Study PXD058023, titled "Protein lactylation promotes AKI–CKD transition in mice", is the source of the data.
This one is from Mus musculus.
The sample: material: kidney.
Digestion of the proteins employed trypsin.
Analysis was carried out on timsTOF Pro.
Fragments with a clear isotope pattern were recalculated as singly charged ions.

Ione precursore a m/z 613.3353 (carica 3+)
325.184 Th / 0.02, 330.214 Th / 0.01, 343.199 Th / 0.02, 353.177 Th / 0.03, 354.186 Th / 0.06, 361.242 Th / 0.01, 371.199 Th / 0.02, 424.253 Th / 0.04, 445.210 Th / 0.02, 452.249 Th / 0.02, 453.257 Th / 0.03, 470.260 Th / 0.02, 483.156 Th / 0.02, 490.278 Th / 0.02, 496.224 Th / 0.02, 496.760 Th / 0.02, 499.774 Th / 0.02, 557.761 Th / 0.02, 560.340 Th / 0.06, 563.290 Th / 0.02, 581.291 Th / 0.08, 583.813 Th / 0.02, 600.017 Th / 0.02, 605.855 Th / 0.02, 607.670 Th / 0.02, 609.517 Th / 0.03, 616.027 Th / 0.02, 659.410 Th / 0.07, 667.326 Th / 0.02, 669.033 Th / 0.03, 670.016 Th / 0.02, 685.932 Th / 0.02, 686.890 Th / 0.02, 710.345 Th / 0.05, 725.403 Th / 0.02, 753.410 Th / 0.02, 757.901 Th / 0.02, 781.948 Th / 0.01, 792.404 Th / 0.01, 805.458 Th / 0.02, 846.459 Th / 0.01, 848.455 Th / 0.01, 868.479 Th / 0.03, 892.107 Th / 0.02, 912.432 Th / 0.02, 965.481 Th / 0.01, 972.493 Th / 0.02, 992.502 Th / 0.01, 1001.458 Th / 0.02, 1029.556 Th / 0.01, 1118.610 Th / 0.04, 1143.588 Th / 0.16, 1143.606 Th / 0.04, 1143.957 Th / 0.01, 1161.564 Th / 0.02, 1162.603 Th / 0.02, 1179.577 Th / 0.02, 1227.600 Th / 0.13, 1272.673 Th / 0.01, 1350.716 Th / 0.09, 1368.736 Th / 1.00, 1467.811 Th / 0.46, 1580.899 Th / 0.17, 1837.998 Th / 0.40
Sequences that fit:
  EQIVPKPEEEVAQK[hydroxyisobutyryl]K	0.85
  another sequence or form	0.15
Error: +0.4 ppm; Intensity explained: 72%; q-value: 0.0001; Neutral mass: 1836.984 Da
Peak assignments:
- y5(2+), 330.214
- a3, 343.199
- b3-H2O, 353.177
- y2, 361.242
- b3, 371.199
- b4-H2O, 452.249
- b4, 470.260
- y4, 560.340
- y9-H2O(2+), 563.290
- b10-H2O(2+), 581.291
- prec-NH3(3+), 607.670
- y5, 659.410
- y12-H2O(2+), 725.403
- y13-H2O(2+), 781.948
- b14(2+), 846.459
- y9, 1143.588
- b10-H2O, 1161.564
- b10, 1179.577
- y11-H2O, 1350.716
- y11, 1368.736
- y12, 1467.811
- y13, 1580.899
- prec, 1837.998